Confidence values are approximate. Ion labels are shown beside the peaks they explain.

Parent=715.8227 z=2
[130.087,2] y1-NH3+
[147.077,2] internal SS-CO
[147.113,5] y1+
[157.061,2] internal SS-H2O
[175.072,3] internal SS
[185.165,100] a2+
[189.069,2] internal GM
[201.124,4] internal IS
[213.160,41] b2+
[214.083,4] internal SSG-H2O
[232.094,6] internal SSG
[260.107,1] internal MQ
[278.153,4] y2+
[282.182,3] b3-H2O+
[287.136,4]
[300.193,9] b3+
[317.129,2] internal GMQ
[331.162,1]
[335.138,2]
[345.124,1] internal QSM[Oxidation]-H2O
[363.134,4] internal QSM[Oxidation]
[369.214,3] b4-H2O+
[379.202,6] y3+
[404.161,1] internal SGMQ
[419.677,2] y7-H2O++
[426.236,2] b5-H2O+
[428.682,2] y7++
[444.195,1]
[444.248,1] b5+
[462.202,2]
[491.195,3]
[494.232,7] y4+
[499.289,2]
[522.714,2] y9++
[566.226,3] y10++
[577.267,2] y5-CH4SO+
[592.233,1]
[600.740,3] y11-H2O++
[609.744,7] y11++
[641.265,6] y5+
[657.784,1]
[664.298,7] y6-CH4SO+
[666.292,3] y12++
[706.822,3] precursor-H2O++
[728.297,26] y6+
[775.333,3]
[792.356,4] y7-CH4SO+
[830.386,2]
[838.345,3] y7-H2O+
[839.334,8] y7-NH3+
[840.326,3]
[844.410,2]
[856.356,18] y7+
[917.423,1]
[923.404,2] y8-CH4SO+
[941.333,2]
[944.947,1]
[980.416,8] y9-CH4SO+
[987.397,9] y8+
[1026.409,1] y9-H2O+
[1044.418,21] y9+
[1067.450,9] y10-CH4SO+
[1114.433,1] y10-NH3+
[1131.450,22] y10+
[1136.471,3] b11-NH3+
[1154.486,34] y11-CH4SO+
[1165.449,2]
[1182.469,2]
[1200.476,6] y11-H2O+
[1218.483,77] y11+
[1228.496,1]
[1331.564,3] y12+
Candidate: VISSGMQSM[Oxidation]DTMK
Confidence in the match: 99%
PTMs: oxidation on M9
Elemental formula: C56H99N15O22S3
Mass error: +4.0 ppm
Share of listed intensity explained: 93%
Bond coverage: 12 of 12
Species: Homo sapiens

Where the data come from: The origin of the sample is Homo sapiens. Peptide fragmentation: HCD.